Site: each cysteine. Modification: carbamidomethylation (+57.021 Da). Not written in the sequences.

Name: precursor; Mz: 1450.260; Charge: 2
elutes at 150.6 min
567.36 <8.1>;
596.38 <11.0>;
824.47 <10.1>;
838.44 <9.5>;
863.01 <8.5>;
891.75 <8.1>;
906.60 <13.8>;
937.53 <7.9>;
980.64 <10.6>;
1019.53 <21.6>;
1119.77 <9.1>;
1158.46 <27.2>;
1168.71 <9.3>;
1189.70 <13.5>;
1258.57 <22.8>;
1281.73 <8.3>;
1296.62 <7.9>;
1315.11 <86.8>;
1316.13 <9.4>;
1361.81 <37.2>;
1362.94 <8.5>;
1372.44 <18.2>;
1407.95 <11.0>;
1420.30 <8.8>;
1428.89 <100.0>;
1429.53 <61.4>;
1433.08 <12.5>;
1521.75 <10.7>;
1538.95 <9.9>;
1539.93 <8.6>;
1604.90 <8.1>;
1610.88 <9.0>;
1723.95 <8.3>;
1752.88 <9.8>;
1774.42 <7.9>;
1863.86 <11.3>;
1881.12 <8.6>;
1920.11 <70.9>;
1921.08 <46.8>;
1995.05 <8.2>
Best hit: [Carbamyl]-IDLSLKPGLPAFQDTAAVLAEEMAVEK, 0.35 or anything else, 0.65
Matched peaks: 567.36 b5-H2O, 891.75 b17^2, 906.60 y8, 980.64 b9, 1019.53 y9, 1158.46 y22^2, 1189.70 y11, 1258.57 y24^2, 1315.11 y25^2, 1361.81 y13, 1362.94 y13 13C, 1372.44 y26^2, 1538.95 b14, 1539.93 b14 13C, 1604.90 y15, 1881.12 b18, 1920.11 y18, 1921.08 y18 13C

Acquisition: In terms of species, the sample is from Bacillus subtilis subsp. subtilis str. 168. Sample conditions: strain: 168 trp+; material: cells; extract: Lys-C digest; method: LTQ Orbitrap Elite, CID. Dissociation method: CID. Fragment m/z values are accurate only to about 0.5.